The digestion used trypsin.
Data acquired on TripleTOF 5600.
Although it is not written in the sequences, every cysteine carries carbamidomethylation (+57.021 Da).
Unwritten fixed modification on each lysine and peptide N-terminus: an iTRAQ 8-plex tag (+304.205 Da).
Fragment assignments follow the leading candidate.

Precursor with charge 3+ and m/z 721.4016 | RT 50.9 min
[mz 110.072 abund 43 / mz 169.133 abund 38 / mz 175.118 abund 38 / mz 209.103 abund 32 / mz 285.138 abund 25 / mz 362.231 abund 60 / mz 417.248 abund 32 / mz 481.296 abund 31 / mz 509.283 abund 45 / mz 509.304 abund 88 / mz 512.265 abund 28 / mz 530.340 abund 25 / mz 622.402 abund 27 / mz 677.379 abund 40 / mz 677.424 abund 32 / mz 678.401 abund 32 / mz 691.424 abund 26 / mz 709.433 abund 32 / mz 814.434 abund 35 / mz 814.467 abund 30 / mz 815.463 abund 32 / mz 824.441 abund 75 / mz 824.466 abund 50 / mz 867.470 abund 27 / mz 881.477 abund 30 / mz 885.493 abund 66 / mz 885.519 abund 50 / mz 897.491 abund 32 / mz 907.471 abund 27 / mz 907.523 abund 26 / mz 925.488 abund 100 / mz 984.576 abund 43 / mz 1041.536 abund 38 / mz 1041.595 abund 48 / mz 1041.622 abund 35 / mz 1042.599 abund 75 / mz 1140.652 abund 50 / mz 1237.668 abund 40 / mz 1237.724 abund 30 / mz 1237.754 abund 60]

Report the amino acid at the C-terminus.
R = arginine.

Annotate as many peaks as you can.
H immonium (110.072), y1 (175.118), internal-AH (209.103), internal-HF (285.138), b1 (362.231), y3 (417.248), b2 (509.304), y4 (530.340), y6 (814.467), b5 (824.441), y7-H2O (867.470), y7 (885.493), b6-H2O (907.471), b6 (925.488), y8 (984.576), y9 (1041.595), y10 (1140.652), y11 (1237.724)

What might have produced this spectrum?
GFLSDTPVGVAHFILER 0.99

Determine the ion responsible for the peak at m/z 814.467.
The peak at m/z 814.467 is y6: the last 6 residues (HFILER), charge 1+.